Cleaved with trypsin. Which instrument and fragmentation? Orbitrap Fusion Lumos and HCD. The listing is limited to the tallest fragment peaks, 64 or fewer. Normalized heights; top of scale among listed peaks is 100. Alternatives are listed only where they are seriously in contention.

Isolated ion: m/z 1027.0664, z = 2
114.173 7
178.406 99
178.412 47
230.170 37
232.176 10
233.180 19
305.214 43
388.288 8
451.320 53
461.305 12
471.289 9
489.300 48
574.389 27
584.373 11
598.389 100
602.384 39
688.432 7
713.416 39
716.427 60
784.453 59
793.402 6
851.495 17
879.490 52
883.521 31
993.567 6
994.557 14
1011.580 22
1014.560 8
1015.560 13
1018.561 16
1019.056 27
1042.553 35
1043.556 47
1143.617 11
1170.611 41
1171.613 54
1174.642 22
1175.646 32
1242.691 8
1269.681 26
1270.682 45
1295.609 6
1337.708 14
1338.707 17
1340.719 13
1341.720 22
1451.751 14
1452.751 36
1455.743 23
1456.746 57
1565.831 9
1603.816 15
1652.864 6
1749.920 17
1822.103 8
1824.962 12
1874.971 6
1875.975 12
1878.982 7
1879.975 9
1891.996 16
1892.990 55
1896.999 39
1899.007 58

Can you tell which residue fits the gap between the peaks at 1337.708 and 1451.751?
The difference is 114.043, which corresponds to asparagine (N), residue mass 114.043.

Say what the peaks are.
{"598.389": "y2", "716.427": "b4", "784.453": "y4", "1171.613": "b7 isotope", "451.320": "y1", "879.490": "b5", "489.300": "b2", "305.214": "tag ion", "1170.611": "b7", "713.416": "y3", "602.384": "b3", "1042.553": "b6", "883.521": "y5", "1019.056": "precursor-NH3^2+ isotope", "574.389": "a3", "1269.681": "b8", "1455.743": "b10", "1011.580": "y6", "1174.642": "y7", "1338.707": "y8 isotope", "851.495": "a5", "1018.561": "precursor-NH3^2+", "1337.708": "y8", "1451.751": "y9", "994.557": "y6-NH3", "1340.719": "b9", "461.305": "a2", "584.373": "b3-H2O", "471.289": "b2-H2O", "1014.560": "a6", "688.432": "a4", "993.567": "y6-H2O"}

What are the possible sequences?
1. (tmtpro)-PSINYYQVADFK(tmtpro), firm, 99%

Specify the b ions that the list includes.
b2, b3, b4, b5, b6, b7, b8, b9 and b10.

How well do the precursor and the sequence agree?
Computed m/z 1027.0661, giving +0.3 ppm error.

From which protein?
Ribonuclease T2 (RNASET2, O00584), residues 158 to 169.